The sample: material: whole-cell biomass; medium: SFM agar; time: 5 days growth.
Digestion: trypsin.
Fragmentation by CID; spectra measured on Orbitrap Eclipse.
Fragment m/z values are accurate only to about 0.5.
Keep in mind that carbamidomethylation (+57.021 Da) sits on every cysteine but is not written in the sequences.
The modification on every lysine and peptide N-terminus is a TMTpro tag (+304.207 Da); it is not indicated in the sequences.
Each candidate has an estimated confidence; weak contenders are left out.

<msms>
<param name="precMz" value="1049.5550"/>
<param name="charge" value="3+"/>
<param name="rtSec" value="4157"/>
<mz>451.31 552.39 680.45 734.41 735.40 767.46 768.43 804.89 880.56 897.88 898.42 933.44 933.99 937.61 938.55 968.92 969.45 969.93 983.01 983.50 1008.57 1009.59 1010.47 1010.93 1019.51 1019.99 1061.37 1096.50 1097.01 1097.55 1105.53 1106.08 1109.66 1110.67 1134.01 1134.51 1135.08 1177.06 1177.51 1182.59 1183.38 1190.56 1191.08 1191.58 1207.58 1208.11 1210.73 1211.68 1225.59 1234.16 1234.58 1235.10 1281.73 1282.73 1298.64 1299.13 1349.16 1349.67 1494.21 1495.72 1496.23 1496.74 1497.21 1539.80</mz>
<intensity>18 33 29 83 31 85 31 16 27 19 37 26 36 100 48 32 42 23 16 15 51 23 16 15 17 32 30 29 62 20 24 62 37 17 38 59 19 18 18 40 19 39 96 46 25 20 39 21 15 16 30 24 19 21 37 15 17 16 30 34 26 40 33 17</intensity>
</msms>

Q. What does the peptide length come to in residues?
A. It contains 25 residues.

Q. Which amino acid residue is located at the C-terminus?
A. Lysine [K].

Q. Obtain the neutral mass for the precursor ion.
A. That works out to 3145.643 Da: (m/z − 1.00728) × 3.

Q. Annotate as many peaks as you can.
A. [(451.31, "y1 +K"), (552.39, "y2 +T"), (680.45, "y3 +Q"), (767.46, "y4 +S"), (880.56, "y5 +L"), (937.61, "y6 +G"), (1008.57, "y7 +A"), (1109.66, "y8 +T"), (1210.73, "y9 +T"), (1281.73, "y10 +A"), (983.01, "y17++"), (1097.01, "y19++ +VE"), (1207.58, "y21++ +GY"), (734.41, "b4"), (1182.59, "b8"), (1495.72, "b11 +PSE"), (804.89, "b12++ +I"), (898.42, "b14++ +GE"), (933.44, "b15++ +A"), (969.45, "b16++ +A"), (1019.99, "b17++ +T"), (1105.53, "b19++ +TA"), (1134.51, "b20++ +G"), (1191.08, "b21++ +L"), (1234.58, "b22++ +S"), (1298.64, "b23++ +Q"), (1349.16, "b24++ +T"), (1349.67, "b10-NH3"), (1096.50, "b19-H2O++"), (1225.59, "b22-NH3++ or b22-H2O++"), (735.40, "b4 isotope"), (768.43, "y4 isotope"), (938.55, "y6 isotope"), (1009.59, "y7 isotope"), (1110.67, "y8 isotope"), (1211.68, "y9 isotope")]

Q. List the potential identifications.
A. {"TGRDGYVEPSEIGEAATTAGLSQTK": "99%"}

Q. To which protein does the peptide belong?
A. DUF3052 domain-containing protein (KY5_2446c, A0A291Q7R5), residues 96 to 120.

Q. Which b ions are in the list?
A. b4, b8, b11, b12, b14, b15, b16, b17, b19, b20, b21, b22, b23 and b24.

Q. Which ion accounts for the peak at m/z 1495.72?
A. Ion: b11. m/z: 1495.72. Corresponds to the first 11 residues (TGRDGYVEPSE), charge 1+.

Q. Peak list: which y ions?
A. y1, y2, y3, y4, y5, y6, y7, y8, y9, y10, y17, y19 and y21.